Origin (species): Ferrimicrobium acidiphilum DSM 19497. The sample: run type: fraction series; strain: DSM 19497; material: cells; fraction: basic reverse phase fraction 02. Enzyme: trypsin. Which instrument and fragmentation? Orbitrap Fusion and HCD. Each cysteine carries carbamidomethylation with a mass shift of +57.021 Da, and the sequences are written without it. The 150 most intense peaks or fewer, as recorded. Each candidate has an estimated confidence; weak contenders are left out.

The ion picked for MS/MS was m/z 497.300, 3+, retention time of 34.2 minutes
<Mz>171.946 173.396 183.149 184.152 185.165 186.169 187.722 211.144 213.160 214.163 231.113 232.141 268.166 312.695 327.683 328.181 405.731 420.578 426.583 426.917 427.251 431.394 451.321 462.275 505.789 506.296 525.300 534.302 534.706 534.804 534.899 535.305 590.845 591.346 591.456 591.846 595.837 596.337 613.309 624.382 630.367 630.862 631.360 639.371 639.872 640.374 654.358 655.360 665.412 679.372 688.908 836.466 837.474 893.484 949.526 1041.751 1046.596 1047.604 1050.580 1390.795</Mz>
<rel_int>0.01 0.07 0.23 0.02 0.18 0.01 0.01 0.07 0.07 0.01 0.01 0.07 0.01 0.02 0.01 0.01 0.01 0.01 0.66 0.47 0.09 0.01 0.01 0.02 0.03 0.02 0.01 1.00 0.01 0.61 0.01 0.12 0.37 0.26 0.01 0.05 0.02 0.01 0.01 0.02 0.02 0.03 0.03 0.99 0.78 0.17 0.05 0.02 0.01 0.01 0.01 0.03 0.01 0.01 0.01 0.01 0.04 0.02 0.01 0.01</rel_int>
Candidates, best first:
- LVPIGSIRPPVEGR | very strong
Modified residues: none
Calculated monoisotopic mass: 1488.8776 Da
Cleavages seen: 9 of 13
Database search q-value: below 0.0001
From protein: Acetolactate synthase small subunit (ilvH, A0A0D8FWZ6)
Protein positions: 8-21
Cleavage: one end was not made by the enzyme
Marked peaks: 183.149 int. PI-CO, 184.152 int. PI-CO 13C, 185.165 a2, 186.169 a2 13C, 211.144 int. PI, 213.160 b2, 214.163 b2 13C, 232.141 y2, 268.166 int. PIG, 327.683 y6^2, 405.731 y7^2, 426.583 y12^3, 426.917 y12^3 13C, 427.251 y12^3 13C2, 462.275 y8^2, 505.789 y9^2, 525.300 y10-H2O^2, 534.302 y10^2, 534.804 y10^2 13C, 535.305 y10^2 13C2, 590.845 y11^2, 591.346 y11^2 13C, 591.846 y11^2 13C2, 624.382 int. PIGSIR, 630.367 y12-H2O^2, 630.862 y12-NH3^2, 631.360 y12-NH3^2 13C, 639.371 y12^2, 639.872 y12^2 13C, 640.374 y12^2 13C2, 654.358 y6, 655.360 y6 13C, 688.908 y13^2, 1050.580 y10-NH3